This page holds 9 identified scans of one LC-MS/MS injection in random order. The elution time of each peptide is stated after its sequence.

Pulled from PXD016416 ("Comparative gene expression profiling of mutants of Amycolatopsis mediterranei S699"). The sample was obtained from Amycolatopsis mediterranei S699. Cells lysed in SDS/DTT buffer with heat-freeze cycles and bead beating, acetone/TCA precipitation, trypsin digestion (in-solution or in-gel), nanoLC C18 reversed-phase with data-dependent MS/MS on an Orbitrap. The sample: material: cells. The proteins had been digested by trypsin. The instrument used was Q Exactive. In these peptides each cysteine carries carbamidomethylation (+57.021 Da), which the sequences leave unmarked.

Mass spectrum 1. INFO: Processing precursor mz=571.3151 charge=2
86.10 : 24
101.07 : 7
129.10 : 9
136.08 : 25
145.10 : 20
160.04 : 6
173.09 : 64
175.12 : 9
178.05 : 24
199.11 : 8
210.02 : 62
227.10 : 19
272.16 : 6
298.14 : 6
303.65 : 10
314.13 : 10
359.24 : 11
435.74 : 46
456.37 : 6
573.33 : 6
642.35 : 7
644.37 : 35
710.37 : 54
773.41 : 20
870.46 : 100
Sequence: TAVPEAVDIAR (0.99)
Fragment assignments:
86.10 : 24 = immonium L/I
101.07 : 7 = n/a
129.10 : 9 = n/a
136.08 : 25 = n/a
145.10 : 20 = a2
160.04 : 6 = n/a
173.09 : 64 = b2
175.12 : 9 = y1
178.05 : 24 = n/a
199.11 : 8 = internal PE-CO
210.02 : 62 = n/a
227.10 : 19 = internal PE
272.16 : 6 = b3
298.14 : 6 = internal PEA
303.65 : 10 = n/a
314.13 : 10 = n/a
359.24 : 11 = y3
435.74 : 46 = y8²⁺
456.37 : 6 = n/a
573.33 : 6 = y5
642.35 : 7 = n/a
644.37 : 35 = y6
710.37 : 54 = n/a
773.41 : 20 = y7
870.46 : 100 = y8
RT (min): 36.2

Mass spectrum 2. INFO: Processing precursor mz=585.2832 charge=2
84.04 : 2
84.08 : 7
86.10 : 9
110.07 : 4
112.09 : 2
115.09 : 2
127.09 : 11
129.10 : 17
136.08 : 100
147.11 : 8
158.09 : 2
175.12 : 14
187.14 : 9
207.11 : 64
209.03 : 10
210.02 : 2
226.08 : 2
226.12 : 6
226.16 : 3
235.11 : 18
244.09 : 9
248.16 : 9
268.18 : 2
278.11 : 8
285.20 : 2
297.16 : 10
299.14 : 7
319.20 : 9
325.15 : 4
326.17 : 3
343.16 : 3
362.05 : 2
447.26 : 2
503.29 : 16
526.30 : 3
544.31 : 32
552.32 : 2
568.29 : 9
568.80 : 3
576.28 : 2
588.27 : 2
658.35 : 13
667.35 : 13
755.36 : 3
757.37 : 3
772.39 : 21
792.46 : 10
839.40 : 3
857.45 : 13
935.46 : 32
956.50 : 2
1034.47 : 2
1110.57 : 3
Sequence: AYYNNPQATK (0.99)
Fragment assignments:
84.04 : 2 = immonium Q-NH3
84.08 : 7 = immonium K-NH3
86.10 : 9 = n/a
110.07 : 4 = n/a
112.09 : 2 = n/a
115.09 : 2 = n/a
127.09 : 11 = n/a
129.10 : 17 = y1-H2O
136.08 : 100 = immonium Y
147.11 : 8 = y1
158.09 : 2 = n/a
175.12 : 14 = n/a
187.14 : 9 = n/a
207.11 : 64 = a2
209.03 : 10 = n/a
210.02 : 2 = n/a
226.08 : 2 = n/a
226.12 : 6 = internal PQ
226.16 : 3 = n/a
235.11 : 18 = b2
244.09 : 9 = n/a
248.16 : 9 = y2
268.18 : 2 = n/a
278.11 : 8 = internal YN
285.20 : 2 = n/a
297.16 : 10 = internal PQA
299.14 : 7 = n/a
319.20 : 9 = y3
325.15 : 4 = n/a
326.17 : 3 = n/a
343.16 : 3 = n/a
362.05 : 2 = n/a
447.26 : 2 = y4
503.29 : 16 = n/a
526.30 : 3 = y5-H2O
544.31 : 32 = y5
552.32 : 2 = n/a
568.29 : 9 = n/a
568.80 : 3 = n/a
576.28 : 2 = precursor-H2O²⁺
588.27 : 2 = n/a
658.35 : 13 = y6
667.35 : 13 = n/a
755.36 : 3 = n/a
757.37 : 3 = n/a
772.39 : 21 = y7
792.46 : 10 = n/a
839.40 : 3 = n/a
857.45 : 13 = n/a
935.46 : 32 = y8
956.50 : 2 = n/a
1034.47 : 2 = n/a
1110.57 : 3 = n/a
RT (min): 25.6

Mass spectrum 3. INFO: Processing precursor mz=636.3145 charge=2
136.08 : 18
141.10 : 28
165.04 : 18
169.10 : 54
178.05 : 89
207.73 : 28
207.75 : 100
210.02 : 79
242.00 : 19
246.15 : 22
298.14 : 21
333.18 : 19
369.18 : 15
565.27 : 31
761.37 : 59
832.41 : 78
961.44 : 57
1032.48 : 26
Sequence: AAPAEAAELDSAR (0.99)
Fragment assignments:
136.08 : 18 = n/a
141.10 : 28 = n/a
165.04 : 18 = n/a
169.10 : 54 = n/a
178.05 : 89 = n/a
207.73 : 28 = n/a
207.75 : 100 = n/a
210.02 : 79 = n/a
242.00 : 19 = n/a
246.15 : 22 = y2
298.14 : 21 = internal PAE
333.18 : 19 = y3
369.18 : 15 = n/a
565.27 : 31 = y11²⁺
761.37 : 59 = y7
832.41 : 78 = y8
961.44 : 57 = y9
1032.48 : 26 = y10
RT (min): 30.8

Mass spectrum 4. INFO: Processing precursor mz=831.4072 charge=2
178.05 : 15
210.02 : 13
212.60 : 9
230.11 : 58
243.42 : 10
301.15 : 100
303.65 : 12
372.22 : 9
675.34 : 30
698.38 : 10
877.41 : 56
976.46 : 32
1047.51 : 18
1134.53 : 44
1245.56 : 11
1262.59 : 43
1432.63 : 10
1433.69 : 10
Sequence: TQAVQSAVSDAQTAER (0.99)
Fragment assignments:
178.05 : 15 = n/a
210.02 : 13 = n/a
212.60 : 9 = n/a
230.11 : 58 = b2
243.42 : 10 = n/a
301.15 : 100 = b3
303.65 : 12 = n/a
372.22 : 9 = n/a
675.34 : 30 = y6
698.38 : 10 = n/a
877.41 : 56 = y8
976.46 : 32 = y9
1047.51 : 18 = y10
1134.53 : 44 = y11
1245.56 : 11 = y12-NH3
1262.59 : 43 = y12
1432.63 : 10 = n/a
1433.69 : 10 = n/a
RT (min): 31.7

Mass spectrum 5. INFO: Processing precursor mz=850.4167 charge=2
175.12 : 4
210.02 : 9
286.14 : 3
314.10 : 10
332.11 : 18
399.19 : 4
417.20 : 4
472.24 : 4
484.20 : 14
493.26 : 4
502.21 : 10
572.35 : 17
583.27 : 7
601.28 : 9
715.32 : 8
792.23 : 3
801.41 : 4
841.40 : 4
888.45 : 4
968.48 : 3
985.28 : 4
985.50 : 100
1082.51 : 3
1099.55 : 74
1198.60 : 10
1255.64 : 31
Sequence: ESDLGVNPSNDGQVIR (0.99)
Fragment assignments:
175.12 : 4 = y1
210.02 : 9 = n/a
286.14 : 3 = internal DLG
314.10 : 10 = b3-H2O
332.11 : 18 = b3
399.19 : 4 = n/a
417.20 : 4 = n/a
472.24 : 4 = n/a
484.20 : 14 = b5-H2O
493.26 : 4 = y9²⁺
502.21 : 10 = b5
572.35 : 17 = y5
583.27 : 7 = b6-H2O
601.28 : 9 = b6
715.32 : 8 = b7
792.23 : 3 = n/a
801.41 : 4 = y7
841.40 : 4 = precursor-H2O²⁺
888.45 : 4 = y8
968.48 : 3 = y9-NH3
985.28 : 4 = n/a
985.50 : 100 = y9
1082.51 : 3 = y10-NH3
1099.55 : 74 = y10
1198.60 : 10 = y11
1255.64 : 31 = y12
RT (min): 41.4

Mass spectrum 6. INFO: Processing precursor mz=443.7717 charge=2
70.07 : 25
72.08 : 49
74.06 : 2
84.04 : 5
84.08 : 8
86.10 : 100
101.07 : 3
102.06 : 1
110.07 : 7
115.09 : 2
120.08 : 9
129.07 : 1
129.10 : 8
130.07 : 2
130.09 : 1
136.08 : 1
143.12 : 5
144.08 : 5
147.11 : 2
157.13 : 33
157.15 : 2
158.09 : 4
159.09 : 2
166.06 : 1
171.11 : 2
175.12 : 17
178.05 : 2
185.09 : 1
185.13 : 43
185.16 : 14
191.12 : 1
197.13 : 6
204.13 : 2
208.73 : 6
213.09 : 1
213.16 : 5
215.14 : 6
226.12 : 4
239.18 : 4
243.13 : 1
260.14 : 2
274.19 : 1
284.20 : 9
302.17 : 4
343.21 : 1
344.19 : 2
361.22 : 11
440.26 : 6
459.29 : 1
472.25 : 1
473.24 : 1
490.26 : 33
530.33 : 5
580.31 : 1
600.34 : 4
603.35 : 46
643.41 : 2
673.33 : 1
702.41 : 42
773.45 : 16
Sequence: LAVLESVR (0.99)
Fragment assignments:
70.07 : 25 = n/a
72.08 : 49 = immonium V
74.06 : 2 = n/a
84.04 : 5 = immonium E-H2O
84.08 : 8 = n/a
86.10 : 100 = immonium L/I
101.07 : 3 = n/a
102.06 : 1 = immonium E
110.07 : 7 = n/a
115.09 : 2 = n/a
120.08 : 9 = n/a
129.07 : 1 = n/a
129.10 : 8 = n/a
130.07 : 2 = n/a
130.09 : 1 = n/a
136.08 : 1 = n/a
143.12 : 5 = internal AV-CO
144.08 : 5 = n/a
147.11 : 2 = n/a
157.13 : 33 = a2
157.15 : 2 = n/a
158.09 : 4 = y1-NH3
159.09 : 2 = n/a
166.06 : 1 = n/a
171.11 : 2 = internal AV
175.12 : 17 = y1
178.05 : 2 = n/a
185.09 : 1 = n/a
185.13 : 43 = b2
185.16 : 14 = internal VL-CO
191.12 : 1 = n/a
197.13 : 6 = n/a
204.13 : 2 = n/a
208.73 : 6 = n/a
213.09 : 1 = n/a
213.16 : 5 = internal VL
215.14 : 6 = internal LE-CO
226.12 : 4 = n/a
239.18 : 4 = n/a
243.13 : 1 = internal LE
260.14 : 2 = n/a
274.19 : 1 = y2
284.20 : 9 = b3
302.17 : 4 = y5²⁺
343.21 : 1 = y3-H2O
344.19 : 2 = y3-NH3
361.22 : 11 = y3
440.26 : 6 = n/a
459.29 : 1 = n/a
472.25 : 1 = y4-H2O
473.24 : 1 = y4-NH3
490.26 : 33 = y4
530.33 : 5 = n/a
580.31 : 1 = n/a
600.34 : 4 = n/a
603.35 : 46 = y5
643.41 : 2 = n/a
673.33 : 1 = n/a
702.41 : 42 = y6
773.45 : 16 = y7
RT (min): 36.9

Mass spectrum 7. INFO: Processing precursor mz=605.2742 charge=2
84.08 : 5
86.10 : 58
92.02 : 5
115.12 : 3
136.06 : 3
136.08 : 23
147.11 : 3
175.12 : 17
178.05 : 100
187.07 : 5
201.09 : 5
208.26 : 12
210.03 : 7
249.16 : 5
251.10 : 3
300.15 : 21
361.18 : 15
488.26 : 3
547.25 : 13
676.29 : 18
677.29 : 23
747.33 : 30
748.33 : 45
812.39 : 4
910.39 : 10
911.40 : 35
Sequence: ADLYAEADADR (0.99)
Fragment assignments:
84.08 : 5 = n/a
86.10 : 58 = immonium L/I
92.02 : 5 = n/a
115.12 : 3 = n/a
136.06 : 3 = n/a
136.08 : 23 = immonium Y
147.11 : 3 = n/a
175.12 : 17 = y1
178.05 : 100 = n/a
187.07 : 5 = b2
201.09 : 5 = internal AE
208.26 : 12 = n/a
210.03 : 7 = n/a
249.16 : 5 = n/a
251.10 : 3 = n/a
300.15 : 21 = b3
361.18 : 15 = y3
488.26 : 3 = n/a
547.25 : 13 = y5
676.29 : 18 = y6
677.29 : 23 = n/a
747.33 : 30 = y7
748.33 : 45 = n/a
812.39 : 4 = n/a
910.39 : 10 = y8
911.40 : 35 = n/a
RT (min): 32.0

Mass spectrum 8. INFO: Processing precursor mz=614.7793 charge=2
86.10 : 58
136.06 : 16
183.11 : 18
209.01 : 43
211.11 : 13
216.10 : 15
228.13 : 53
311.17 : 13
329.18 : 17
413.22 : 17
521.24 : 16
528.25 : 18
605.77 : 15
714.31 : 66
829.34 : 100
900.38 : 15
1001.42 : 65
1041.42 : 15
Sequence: LNTADGEDHTR (0.99)
Fragment assignments:
86.10 : 58 = immonium L/I
136.06 : 16 = n/a
183.11 : 18 = n/a
209.01 : 43 = n/a
211.11 : 13 = b2-NH3
216.10 : 15 = internal NT
228.13 : 53 = b2
311.17 : 13 = b3-H2O
329.18 : 17 = b3
413.22 : 17 = y3
521.24 : 16 = n/a
528.25 : 18 = y4
605.77 : 15 = precursor-H2O²⁺
714.31 : 66 = y6
829.34 : 100 = y7
900.38 : 15 = y8
1001.42 : 65 = y9
1041.42 : 15 = n/a
RT (min): 26.3

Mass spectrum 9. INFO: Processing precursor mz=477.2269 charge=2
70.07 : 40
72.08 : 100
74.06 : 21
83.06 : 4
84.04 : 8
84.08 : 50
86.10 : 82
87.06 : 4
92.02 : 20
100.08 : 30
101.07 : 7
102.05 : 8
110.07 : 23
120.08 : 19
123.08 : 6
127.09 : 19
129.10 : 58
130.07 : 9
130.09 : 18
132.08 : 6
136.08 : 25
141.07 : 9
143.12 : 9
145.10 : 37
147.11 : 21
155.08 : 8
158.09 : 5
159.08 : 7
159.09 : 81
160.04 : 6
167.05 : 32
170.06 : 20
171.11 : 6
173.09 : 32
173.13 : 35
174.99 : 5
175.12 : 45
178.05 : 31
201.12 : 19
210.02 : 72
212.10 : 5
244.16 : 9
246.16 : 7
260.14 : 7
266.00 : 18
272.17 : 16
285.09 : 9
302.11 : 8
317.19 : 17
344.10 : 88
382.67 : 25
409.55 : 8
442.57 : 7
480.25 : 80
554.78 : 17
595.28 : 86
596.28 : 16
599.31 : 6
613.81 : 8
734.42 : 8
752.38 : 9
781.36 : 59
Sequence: ATWDYAAR (0.99)
Fragment assignments:
70.07 : 40 = n/a
72.08 : 100 = n/a
74.06 : 21 = immonium T
83.06 : 4 = n/a
84.04 : 8 = n/a
84.08 : 50 = n/a
86.10 : 82 = n/a
87.06 : 4 = n/a
92.02 : 20 = n/a
100.08 : 30 = n/a
101.07 : 7 = n/a
102.05 : 8 = n/a
110.07 : 23 = n/a
120.08 : 19 = n/a
123.08 : 6 = n/a
127.09 : 19 = n/a
129.10 : 58 = n/a
130.07 : 9 = n/a
130.09 : 18 = n/a
132.08 : 6 = n/a
136.08 : 25 = immonium Y
141.07 : 9 = n/a
143.12 : 9 = n/a
145.10 : 37 = a2
147.11 : 21 = n/a
155.08 : 8 = b2-H2O
158.09 : 5 = y1-NH3
159.08 : 7 = n/a
159.09 : 81 = immonium W
160.04 : 6 = n/a
167.05 : 32 = n/a
170.06 : 20 = n/a
171.11 : 6 = n/a
173.09 : 32 = b2
173.13 : 35 = n/a
174.99 : 5 = n/a
175.12 : 45 = y1
178.05 : 31 = n/a
201.12 : 19 = n/a
210.02 : 72 = n/a
212.10 : 5 = n/a
244.16 : 9 = n/a
246.16 : 7 = y2
260.14 : 7 = n/a
266.00 : 18 = n/a
272.17 : 16 = n/a
285.09 : 9 = n/a
302.11 : 8 = n/a
317.19 : 17 = y3
344.10 : 88 = n/a
382.67 : 25 = y6-NH3²⁺
409.55 : 8 = n/a
442.57 : 7 = n/a
480.25 : 80 = y4
554.78 : 17 = n/a
595.28 : 86 = y5
596.28 : 16 = n/a
599.31 : 6 = n/a
613.81 : 8 = n/a
734.42 : 8 = n/a
752.38 : 9 = n/a
781.36 : 59 = y6
RT (min): 39.3